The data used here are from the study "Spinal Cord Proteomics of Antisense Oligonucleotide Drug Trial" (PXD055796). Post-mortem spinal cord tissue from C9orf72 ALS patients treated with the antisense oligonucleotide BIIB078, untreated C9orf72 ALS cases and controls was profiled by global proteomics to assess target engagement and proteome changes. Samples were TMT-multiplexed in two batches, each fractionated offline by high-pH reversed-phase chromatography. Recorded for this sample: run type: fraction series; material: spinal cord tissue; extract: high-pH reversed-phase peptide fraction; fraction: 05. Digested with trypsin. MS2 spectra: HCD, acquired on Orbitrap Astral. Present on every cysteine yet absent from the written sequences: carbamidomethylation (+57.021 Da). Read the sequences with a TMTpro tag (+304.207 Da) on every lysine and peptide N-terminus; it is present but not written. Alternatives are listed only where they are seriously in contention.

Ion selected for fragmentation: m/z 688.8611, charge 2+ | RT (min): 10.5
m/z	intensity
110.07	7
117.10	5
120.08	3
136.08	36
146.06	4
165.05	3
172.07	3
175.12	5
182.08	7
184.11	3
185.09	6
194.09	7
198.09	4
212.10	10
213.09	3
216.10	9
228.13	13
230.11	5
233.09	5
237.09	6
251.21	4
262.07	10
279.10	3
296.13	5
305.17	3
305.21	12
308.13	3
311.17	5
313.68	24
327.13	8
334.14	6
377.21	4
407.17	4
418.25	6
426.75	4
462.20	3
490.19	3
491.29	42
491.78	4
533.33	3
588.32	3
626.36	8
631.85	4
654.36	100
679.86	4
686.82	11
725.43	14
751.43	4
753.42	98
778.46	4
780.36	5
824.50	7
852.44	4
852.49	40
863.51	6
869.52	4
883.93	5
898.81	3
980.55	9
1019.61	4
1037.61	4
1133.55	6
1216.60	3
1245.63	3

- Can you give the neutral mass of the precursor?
  Subtract 1.00728 from the m/z and multiply the result by 2: 1375.708 Da.

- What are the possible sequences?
  WYVVQTNY
Confidence: near certain, 99%

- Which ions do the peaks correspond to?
  136.08 = imm Y, 182.08 = y1, 198.09 = int TN-H2O, 212.10 = int QT-H2O, 216.10 = int TN, 228.13 = int VQ, 230.11 = int QT, 279.10 = y2-NH3, 296.13 = y2, 305.21 = intact tag, 491.29 = b1, 626.36 = a2, 654.36 = b2, 679.86 = p-H2O++, 725.43 = a3, 753.42 = b3, 824.50 = a4, 852.49 = b4, 980.55 = b5

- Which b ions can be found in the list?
  b1, b2, b3, b4 and b5.